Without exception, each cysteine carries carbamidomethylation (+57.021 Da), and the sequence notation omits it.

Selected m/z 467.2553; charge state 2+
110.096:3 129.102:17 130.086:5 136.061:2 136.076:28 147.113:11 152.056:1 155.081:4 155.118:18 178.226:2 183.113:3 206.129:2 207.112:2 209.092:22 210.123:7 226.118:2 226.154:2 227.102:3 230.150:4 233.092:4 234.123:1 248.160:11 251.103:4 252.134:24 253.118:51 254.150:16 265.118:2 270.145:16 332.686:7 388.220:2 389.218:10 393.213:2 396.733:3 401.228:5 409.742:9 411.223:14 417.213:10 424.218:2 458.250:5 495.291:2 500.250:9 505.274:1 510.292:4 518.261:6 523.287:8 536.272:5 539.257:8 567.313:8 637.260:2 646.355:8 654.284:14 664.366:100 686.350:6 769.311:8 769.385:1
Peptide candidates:
1) [Delta:H(2)C(2)]-KDIFQEK (prob. 25%)
Matched peaks: {"129.102": "y1-H2O", "130.086": "y1-NH3", "147.113": "y1", "155.118": "b1", "252.134": "b2-H2O", "253.118": "b2-NH3", "270.145": "b2", "332.686": "y5 2+", "389.218": "internal IFQ", "458.250": "precursor-H2O 2+", "518.261": "internal IFQE", "646.355": "y5-H2O", "664.366": "y5", "769.385": "b6-H2O"}

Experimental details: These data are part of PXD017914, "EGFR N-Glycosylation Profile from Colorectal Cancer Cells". Material from Homo sapiens was analysed. Sample conditions: material: EGFR immunoprecipitate from colorectal cancer cells (in-gel digest); extract: EGFR immunoprecipitation, ~170 kDa gel band. Protein digestion was performed with trypsin. Instrument used: Orbitrap Fusion. Fragmentation used: HCD.